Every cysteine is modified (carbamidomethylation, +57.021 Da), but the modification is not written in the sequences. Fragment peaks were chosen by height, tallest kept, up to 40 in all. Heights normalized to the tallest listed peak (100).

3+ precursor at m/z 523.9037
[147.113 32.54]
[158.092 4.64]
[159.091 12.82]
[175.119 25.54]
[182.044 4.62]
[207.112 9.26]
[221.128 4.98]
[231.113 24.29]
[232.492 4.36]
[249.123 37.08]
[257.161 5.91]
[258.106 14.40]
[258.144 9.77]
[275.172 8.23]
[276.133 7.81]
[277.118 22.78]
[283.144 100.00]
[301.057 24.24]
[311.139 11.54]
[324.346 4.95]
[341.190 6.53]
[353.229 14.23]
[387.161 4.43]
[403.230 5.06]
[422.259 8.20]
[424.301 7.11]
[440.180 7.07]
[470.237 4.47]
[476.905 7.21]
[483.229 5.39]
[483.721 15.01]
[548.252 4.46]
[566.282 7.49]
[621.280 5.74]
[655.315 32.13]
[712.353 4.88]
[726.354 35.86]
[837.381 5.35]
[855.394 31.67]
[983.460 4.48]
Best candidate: YFEFQEAGQEGHK
Confidence in the match: 99%
Elemental formula: C71H96N18O23 | Monoisotopic mass: 1568.6896 Da | Bond coverage: 9 of 12 | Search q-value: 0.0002 | Neutral mass: 1568.689 Da | Order not shown by the fragments: Y1-F2, G8-Q9, G11-H12
Fragment assignments:
283.144 a2
249.123 int. FE-CO
726.354 y7
147.113 y1
655.315 y6
855.394 y8
277.118 int. FE
483.721 y9-NH3++
311.139 b2
276.133 int. FQ
440.180 b3
341.190 y3
621.280 y11-H2O++
483.229 y9-H2O++
837.381 y8-H2O
983.460 y9
470.237 y4

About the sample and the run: The sample material stems from Caenorhabditis elegans. Conditions of this sample: material: whole worm lysate, RNA bait pulldown; time: gravid adult; medium: NGM plates with E. coli HB101. Digestion of the proteins employed trypsin. Instrument: Q Exactive. Charge deconvolution was applied to those fragments whose charge was readable.